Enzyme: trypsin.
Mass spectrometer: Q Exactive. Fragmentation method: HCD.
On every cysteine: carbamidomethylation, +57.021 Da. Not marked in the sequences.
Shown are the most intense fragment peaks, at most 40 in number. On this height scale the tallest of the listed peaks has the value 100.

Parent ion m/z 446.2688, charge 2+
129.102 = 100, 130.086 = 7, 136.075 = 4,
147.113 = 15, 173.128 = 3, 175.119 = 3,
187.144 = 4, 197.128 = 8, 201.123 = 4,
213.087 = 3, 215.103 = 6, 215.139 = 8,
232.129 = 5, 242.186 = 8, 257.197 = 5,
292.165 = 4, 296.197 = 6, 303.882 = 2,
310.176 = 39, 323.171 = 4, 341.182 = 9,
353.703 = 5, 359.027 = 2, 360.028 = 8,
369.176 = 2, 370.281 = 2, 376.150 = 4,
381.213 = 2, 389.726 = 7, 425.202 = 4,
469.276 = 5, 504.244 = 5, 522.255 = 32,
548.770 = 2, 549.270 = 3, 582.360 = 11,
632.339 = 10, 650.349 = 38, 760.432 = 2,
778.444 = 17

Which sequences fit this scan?
IKKPDYK
Confidence: 99%

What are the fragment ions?
y1 at 147.11; y2 at 310.18; y3 at 425.20; y4 at 522.26; y5 at 650.35; y6 at 778.44; y6(2+) at 389.73; b2 at 242.19; b3 at 370.28; b5 at 582.36; y1-18 at 129.10; y1-17 at 130.09; y2-18 at 292.17; y4-18 at 504.24; y5-18 at 632.34; y6-18 at 760.43; y6-17(2+) at 381.21; int(PD) at 213.09; int(KK) at 257.20; int(KPD) at 341.18; int(PDY) at 376.15; int(KKPD) at 469.28; imm Y at 136.08

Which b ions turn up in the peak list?
b2, b3 and b5.